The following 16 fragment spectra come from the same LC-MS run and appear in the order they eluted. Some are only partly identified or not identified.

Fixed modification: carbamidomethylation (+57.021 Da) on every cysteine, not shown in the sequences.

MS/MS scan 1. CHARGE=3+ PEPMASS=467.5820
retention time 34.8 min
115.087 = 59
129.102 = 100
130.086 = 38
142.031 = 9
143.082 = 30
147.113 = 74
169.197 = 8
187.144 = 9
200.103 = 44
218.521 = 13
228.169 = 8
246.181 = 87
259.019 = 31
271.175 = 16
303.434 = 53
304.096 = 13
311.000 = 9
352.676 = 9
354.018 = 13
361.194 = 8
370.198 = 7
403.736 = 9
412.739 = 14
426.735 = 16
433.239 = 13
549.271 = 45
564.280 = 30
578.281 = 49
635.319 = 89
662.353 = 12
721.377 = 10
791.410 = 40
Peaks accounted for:
147.113 y1+
246.181 y2+
549.271 y5+
662.353 y6+
370.198 b6++
426.735 b7++
578.281 b10++
129.102 y1-H2O+
130.086 y1-NH3+
228.169 y2-H2O+
721.377 b6-H2O+
361.194 b6-H2O++
304.096 int(GMD)
Hits:
1. KRHESTLGMDVK, 0.90
Intensity explained: 49%
From protein: 60S ribosomal protein L29 (Dvir\GJ19967, B4LMF9)
Organism: Drosophila virilis

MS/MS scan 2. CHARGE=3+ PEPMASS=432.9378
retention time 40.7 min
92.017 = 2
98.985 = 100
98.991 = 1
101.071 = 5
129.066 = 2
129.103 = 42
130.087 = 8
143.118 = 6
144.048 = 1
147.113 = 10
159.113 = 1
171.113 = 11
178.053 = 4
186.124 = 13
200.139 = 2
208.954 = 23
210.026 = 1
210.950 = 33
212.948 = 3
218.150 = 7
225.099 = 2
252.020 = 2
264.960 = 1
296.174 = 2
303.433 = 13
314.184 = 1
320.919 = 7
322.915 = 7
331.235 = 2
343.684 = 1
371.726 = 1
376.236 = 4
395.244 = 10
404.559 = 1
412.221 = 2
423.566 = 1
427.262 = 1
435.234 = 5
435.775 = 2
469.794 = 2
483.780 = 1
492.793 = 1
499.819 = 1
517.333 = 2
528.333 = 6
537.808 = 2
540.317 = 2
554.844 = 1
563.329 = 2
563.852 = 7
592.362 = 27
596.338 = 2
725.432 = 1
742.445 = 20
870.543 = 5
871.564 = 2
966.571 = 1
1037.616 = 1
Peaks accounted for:
147.113 y1+
218.150 y2+
331.235 y3+
517.333 y5+
742.445 y7+
371.726 y7++
870.543 y8+
435.775 y8++
499.819 y9++
528.333 y10++
563.852 y11++
376.236 y11+++
592.362 y12++
395.244 y12+++
171.113 b2+
427.262 b5+
966.571 b10+
129.103 y1-H2O+
130.087 y1-NH3+
200.139 y2-H2O+
554.844 y11-H2O++
143.118 a2+
314.184 int(GAGK)
412.221 int(PQSV)
596.338 int(PQSVLA)
101.071 imm Q
Hits:
1. LGAGKKPQSVLAK, 0.99
Intensity explained: 43%
From protein: Large ribosomal subunit protein uL23 N-terminal domain-containing protein (Dvir\GJ12535, B4LBU6)
Organism: Drosophila virilis

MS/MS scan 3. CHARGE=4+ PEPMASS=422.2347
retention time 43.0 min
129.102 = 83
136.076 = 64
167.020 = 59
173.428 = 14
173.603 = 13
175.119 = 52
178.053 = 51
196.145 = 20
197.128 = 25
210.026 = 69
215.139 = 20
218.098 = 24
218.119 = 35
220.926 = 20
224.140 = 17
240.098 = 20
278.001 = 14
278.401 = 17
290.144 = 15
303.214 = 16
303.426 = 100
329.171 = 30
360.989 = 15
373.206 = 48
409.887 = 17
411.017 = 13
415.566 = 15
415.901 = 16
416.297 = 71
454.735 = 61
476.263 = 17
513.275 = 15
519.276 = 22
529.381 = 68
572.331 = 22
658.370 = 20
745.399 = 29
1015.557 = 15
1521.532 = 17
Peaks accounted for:
175.119 y1+
303.214 y2+
416.297 y3+
529.381 y4+
1015.557 y8+
572.331 y9++
658.370 y11++
215.139 a2+
Hits:
1. IEQTAKENNELLKR, 0.99
Intensity explained: 23%
From protein: Exosome complex component 10 homolog (Dvir\GJ23053, B4M173)
Organism: Drosophila virilis

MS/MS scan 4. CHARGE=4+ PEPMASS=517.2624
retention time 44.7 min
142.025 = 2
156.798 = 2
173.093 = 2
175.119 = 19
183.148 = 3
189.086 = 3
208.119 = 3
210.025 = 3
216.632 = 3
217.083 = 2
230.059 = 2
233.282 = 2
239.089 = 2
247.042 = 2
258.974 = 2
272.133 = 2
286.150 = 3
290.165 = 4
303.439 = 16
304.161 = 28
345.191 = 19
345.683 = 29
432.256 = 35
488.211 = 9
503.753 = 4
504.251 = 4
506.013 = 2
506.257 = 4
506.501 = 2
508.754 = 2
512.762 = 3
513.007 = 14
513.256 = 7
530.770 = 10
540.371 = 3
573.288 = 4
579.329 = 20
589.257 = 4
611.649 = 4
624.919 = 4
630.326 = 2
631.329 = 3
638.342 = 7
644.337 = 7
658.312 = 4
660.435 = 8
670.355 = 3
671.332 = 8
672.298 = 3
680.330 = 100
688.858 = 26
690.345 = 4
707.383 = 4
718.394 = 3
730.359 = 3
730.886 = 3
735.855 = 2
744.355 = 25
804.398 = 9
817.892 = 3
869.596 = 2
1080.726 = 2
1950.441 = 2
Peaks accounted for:
175.119 y1+
304.161 y2+
432.256 y3+
216.632 y3++
579.329 y4+
290.165 y4++
707.383 y5+
503.753 y8++
638.342 y10++
688.858 y11++
217.083 b2+
488.211 b4+
589.257 b5+
530.770 b9++
680.330 b12++
744.355 b13++
817.892 b14++
286.150 y2-H2O+
208.119 y3-NH3++
690.345 y5-NH3+
345.683 y5-NH3++
804.398 y6-H2O+
573.288 y9-NH3++
730.886 y12-NH3++
672.298 b6-H2O+
671.332 b12-H2O++
735.855 b13-NH3++
189.086 a2+
345.191 a3+
512.762 prec-H2O++++
513.007 prec-NH3++++
272.133 int(RD)
504.251 y8++ 13C
513.256 prec-NH3++++ 13C
Hits:
1. SERDTTTLRPSDQFKER, 0.99
Intensity explained: 81%
From protein: Serine/arginine repetitive matrix protein 2 (Dvir\GJ13409, B4LBE3)
Organism: Drosophila virilis

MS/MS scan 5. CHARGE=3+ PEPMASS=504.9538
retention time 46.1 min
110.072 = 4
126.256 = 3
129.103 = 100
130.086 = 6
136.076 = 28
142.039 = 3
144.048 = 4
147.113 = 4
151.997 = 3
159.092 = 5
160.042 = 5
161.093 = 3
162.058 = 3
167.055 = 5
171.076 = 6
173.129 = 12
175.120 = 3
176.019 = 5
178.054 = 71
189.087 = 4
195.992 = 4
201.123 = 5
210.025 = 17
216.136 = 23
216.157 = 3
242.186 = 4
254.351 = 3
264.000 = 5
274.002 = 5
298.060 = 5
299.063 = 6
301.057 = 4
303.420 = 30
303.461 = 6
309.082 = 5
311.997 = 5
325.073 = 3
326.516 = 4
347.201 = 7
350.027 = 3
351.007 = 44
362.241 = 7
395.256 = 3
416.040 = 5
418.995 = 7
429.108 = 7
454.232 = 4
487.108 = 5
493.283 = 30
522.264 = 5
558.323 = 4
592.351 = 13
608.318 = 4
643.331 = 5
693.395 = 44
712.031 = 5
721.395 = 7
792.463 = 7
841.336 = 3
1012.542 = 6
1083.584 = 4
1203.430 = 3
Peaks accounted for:
147.113 y1+
362.241 y3+
493.283 y4+
592.351 y5+
693.395 y6+
347.201 y6++
792.463 y7+
1012.542 y9+
1083.584 y10+
242.186 b2+
558.323 b6+
721.395 b7+
129.103 y1-H2O+
130.086 y1-NH3+
136.076 imm Y
Hits:
1. IKTSAGYVTVMSKK, 0.99
Intensity explained: 42%

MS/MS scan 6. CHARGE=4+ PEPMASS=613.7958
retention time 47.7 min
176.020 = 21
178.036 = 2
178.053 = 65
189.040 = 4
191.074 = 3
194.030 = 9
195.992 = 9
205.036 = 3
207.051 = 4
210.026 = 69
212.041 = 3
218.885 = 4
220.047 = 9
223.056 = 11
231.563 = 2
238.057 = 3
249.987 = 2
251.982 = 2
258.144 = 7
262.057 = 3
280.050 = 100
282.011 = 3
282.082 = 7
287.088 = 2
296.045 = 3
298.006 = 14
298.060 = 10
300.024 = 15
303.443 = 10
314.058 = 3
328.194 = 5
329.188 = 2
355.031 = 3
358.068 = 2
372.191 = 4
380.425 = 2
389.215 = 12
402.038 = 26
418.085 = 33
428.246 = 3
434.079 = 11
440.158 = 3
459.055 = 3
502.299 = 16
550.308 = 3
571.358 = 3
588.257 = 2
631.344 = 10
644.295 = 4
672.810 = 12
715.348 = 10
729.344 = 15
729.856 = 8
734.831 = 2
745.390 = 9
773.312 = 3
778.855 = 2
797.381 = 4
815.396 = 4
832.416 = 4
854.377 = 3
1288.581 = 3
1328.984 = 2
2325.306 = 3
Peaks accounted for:
389.215 y3+
502.299 y4+
631.344 y5+
745.390 y6+
832.416 y7+
428.246 b4+
672.810 b12++
729.344 b13++
258.144 y2-NH3+
372.191 y3-NH3+
815.396 y7-NH3+
Hits:
1. VAKEDDDEQSRALYSNELNQK, 0.90
Intensity explained: 15%
From protein: M-phase phosphoprotein 6 (Dvir\GJ16137, B4MDN7)
Organism: Drosophila virilis

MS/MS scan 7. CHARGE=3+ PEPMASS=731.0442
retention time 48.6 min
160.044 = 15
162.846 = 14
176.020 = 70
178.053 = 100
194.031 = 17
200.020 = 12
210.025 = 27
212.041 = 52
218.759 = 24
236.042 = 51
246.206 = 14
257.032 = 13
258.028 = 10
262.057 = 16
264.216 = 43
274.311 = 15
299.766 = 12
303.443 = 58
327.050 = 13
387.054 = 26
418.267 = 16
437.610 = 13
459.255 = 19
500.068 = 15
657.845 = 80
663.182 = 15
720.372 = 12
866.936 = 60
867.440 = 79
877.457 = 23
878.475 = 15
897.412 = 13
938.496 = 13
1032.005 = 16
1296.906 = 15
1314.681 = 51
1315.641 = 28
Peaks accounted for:
418.267 y4+
1314.681 y12+
657.845 y12++
866.936 y16++
1032.005 y20++
459.255 b5+
877.457 b9+
867.440 y16++ 13C
Hits:
1. KSTAAPPSHPPTQQMVDASIK, 0.60

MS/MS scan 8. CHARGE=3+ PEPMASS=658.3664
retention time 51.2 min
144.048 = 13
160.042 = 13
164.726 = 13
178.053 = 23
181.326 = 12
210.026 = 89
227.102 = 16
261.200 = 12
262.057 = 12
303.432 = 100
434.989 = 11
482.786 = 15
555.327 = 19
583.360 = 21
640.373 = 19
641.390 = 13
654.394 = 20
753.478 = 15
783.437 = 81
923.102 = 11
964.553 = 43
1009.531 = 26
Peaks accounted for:
583.360 y5+
640.373 y6+
964.553 y9+
482.786 y9++
555.327 b5+
654.394 b6+
783.437 b7+
1009.531 b9+
227.102 int(EP)
Hits:
1. RLDAVVEPEPNLGPPKNK, 0.90
Intensity explained: 44%
From protein: RNA cytidine acetyltransferase (Dvir\GJ15181, B4MD85)
Organism: Drosophila virilis

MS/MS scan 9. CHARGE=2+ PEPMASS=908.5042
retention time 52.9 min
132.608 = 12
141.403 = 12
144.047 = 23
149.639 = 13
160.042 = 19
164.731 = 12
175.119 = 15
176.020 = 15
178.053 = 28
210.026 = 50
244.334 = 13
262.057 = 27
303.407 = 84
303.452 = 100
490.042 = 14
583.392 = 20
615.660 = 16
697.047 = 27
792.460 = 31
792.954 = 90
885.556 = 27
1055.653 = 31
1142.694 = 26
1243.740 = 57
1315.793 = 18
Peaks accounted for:
175.119 y1+
583.392 y5+
885.556 y8+
1055.653 y10+
1142.694 y11+
1243.740 y12+
792.460 y16++
Hits:
1. MTPTAATSGISSKPVLVR, 0.90
Intensity explained: 26%
From protein: MADF domain-containing protein (Dvir\GJ13939, B4LIE3)
Organism: Drosophila virilis

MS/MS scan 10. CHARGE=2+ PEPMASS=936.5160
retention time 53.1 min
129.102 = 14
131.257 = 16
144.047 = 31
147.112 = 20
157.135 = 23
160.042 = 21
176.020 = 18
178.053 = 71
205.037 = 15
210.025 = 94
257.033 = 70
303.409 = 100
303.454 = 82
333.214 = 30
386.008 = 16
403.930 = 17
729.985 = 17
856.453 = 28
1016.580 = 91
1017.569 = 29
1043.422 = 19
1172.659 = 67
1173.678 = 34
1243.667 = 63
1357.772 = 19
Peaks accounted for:
147.112 y1+
333.214 y3+
1016.580 y12+
1172.659 y14+
1357.772 y16+
856.453 b9+
129.102 y1-H2O+
157.135 a2+
Hits:
1. ALESNGKGVGAGAGSGLLSVK, 0.90
Intensity explained: 29%
From protein: RNA cytidine acetyltransferase (Dvir\GJ15181, B4MD85)
Organism: Drosophila virilis

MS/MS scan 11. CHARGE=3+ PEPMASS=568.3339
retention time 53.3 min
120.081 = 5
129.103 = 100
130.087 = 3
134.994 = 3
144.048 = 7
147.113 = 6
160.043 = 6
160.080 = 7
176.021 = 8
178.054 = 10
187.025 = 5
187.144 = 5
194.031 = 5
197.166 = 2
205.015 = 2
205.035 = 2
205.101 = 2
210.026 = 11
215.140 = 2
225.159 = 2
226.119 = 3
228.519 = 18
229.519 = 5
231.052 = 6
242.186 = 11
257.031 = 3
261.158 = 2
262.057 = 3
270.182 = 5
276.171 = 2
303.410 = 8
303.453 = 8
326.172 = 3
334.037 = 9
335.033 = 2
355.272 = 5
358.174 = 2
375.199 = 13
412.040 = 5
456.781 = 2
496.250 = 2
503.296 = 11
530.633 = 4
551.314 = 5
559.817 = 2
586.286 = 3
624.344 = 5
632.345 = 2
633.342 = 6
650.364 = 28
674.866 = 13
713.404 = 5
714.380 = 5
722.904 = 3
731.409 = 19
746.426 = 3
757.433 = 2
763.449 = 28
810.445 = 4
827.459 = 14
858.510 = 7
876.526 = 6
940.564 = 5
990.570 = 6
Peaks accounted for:
147.113 y1+
261.158 y2+
375.199 y3+
503.296 y4+
650.364 y5+
763.449 y6+
876.526 y7+
990.570 y8+
559.817 y9++
624.344 y10++
674.866 y11++
731.409 y12++
242.186 b2+
355.272 b3+
827.459 b7+
129.103 y1-H2O+
130.087 y1-NH3+
358.174 y3-NH3+
633.342 y5-NH3+
746.426 y6-NH3+
551.314 y9-NH3++
722.904 y12-NH3++
225.159 b2-NH3+
810.445 b7-NH3+
713.404 b12-NH3++
187.144 int(LT-CO)
215.140 int(LT)
276.171 int(FK)
120.081 imm F
Hits:
1. LKLTEQNIIFKNNK, 0.99
Intensity explained: 64%
From protein: FACT complex subunit SSRP1 (Dvir\GJ21774, B4LM83)
Organism: Drosophila virilis

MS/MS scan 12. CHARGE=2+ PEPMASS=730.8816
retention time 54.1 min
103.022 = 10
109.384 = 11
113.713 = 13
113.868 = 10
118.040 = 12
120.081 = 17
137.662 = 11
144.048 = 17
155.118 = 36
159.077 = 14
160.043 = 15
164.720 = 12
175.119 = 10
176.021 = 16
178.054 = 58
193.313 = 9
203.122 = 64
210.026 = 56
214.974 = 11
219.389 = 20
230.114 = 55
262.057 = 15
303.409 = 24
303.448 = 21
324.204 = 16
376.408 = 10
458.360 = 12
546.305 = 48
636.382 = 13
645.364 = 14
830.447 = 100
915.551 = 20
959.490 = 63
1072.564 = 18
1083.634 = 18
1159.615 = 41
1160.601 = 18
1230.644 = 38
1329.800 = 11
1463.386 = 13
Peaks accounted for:
175.119 y1+
546.305 y5+
645.364 y6+
830.447 y8+
959.490 y9+
1072.564 y10+
1159.615 y11+
1230.644 y12+
203.122 a2+
Hits:
1. VMASLEGQVTNVGR, 0.99
Intensity explained: 40%
From protein: Nucleolar protein 10 (Dvir\GJ18057, B4M8S5)
Organism: Drosophila virilis

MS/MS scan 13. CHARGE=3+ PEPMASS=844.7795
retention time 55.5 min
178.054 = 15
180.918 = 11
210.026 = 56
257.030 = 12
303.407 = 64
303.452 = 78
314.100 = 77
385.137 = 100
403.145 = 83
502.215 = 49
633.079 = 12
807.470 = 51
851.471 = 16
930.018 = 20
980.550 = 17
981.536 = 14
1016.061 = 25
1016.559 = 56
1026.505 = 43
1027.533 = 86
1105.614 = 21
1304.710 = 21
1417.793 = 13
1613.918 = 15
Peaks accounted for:
1105.614 y11+
1304.710 y13+
1417.793 y14+
1613.918 y16+
807.470 y16++
930.018 y19++
980.550 y20++
1016.061 y21++
403.145 b4+
502.215 b5+
1016.559 y10-H2O+
314.100 b3-H2O+
385.137 b4-H2O+
Hits:
1. (ac)-SDSAVATSASPVIAQAASGEKKVSTK, 0.90
Intensity explained: 57%

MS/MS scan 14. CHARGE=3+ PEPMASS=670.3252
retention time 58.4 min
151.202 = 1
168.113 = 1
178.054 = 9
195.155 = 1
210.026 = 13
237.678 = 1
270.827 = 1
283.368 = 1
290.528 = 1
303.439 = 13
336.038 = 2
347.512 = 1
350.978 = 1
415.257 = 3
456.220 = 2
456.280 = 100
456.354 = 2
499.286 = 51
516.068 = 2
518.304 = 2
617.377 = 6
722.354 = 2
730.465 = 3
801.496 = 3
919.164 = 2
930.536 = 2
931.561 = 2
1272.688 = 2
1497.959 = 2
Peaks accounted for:
518.304 y4+
617.377 y5+
730.465 y6+
801.496 y7+
930.536 y8+
1272.688 y12+
Hits:
1. AADSDNYGGDLEAIVNTKR, 0.90
Intensity explained: 8%
From protein: SKI-interacting protein SKIP SNW domain-containing protein (Dvir\GJ18702, B4M284)
Organism: Drosophila virilis

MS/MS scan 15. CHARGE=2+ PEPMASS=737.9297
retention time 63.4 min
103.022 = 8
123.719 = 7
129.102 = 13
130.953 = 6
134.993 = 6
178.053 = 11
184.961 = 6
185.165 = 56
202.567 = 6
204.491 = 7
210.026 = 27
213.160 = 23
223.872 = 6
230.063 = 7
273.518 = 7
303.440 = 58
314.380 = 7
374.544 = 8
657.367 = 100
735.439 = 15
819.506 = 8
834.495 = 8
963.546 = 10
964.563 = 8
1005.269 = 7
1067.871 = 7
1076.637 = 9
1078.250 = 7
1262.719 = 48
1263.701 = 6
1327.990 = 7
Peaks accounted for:
735.439 y6+
834.495 y7+
963.546 y8+
1076.637 y9+
1262.719 y11+
213.160 b2+
129.102 y1-H2O+
185.165 a2+
Hits:
1. LVGELEVFLAEKK, 0.90
Intensity explained: 36%
From protein: Uncharacterized protein (Dvir\GJ22643, B4LZT7)
Organism: Drosophila virilis

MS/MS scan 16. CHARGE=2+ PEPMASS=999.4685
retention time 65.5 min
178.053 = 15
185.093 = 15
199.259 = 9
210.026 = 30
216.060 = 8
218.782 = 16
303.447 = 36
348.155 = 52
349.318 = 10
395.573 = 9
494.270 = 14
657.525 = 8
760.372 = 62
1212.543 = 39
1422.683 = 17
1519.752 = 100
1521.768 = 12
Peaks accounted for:
494.270 y4+
1212.543 y10+
1422.683 y12+
1519.752 y13+
760.372 y13++
185.093 b2+
348.155 b3+
Hits:
1. SPYMPPIPYEDVDVYGR, 0.90
Intensity explained: 67%
From protein: C3H1-type domain-containing protein (Dvir\GJ14740, B4MEN3)
Organism: Drosophila virilis

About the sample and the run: The sample originates from Drosophila virilis. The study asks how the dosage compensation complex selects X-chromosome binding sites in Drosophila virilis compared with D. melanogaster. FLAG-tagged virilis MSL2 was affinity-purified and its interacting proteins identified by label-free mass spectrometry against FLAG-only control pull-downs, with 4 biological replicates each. Conditions of this sample: treatment: FLAG-only control pull-down; extract: anti-FLAG affinity purification, on-bead tryptic digest. For digestion, trypsin was used. Tandem mass spectra were obtained on Q Exactive HF by means of HCD fragmentation.